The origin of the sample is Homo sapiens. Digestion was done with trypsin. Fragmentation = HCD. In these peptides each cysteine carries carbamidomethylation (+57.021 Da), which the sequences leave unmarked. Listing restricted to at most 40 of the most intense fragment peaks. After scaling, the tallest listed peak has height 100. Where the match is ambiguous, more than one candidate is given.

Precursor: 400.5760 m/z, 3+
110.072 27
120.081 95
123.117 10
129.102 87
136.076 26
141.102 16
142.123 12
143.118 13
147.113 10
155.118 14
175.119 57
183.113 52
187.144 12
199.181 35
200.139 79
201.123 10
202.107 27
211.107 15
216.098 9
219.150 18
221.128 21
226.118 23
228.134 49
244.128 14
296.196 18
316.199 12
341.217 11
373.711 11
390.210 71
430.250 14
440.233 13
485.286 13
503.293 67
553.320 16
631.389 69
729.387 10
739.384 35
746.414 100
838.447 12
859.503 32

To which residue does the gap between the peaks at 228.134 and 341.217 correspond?
The interval measures 113.083 and matches leucine or isoleucine (L/I), residue mass 113.084.

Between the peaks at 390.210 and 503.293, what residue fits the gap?
The observed gap, 113.083, agrees with the residue mass of leucine or isoleucine (L/I), 113.084.

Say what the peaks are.
175.12 y1 +R; 390.21 y3 +SQ; 503.29 y4 +I; 631.39 y5 +K; 316.20 y5++; 746.41 y6 +D; 373.71 y6++; 859.50 y7 +I; 430.25 y7++; 228.13 b2 +IN; 341.22 b3 +L; 485.29 y4-H2O; 729.39 y6-NH3; 211.11 b2-NH3; 200.14 a2; 183.11 int IS-H2O; 201.12 int IS; 216.10 int SQ; 244.13 int DK

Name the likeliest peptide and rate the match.
INLIDKISQR
Reliability: 99%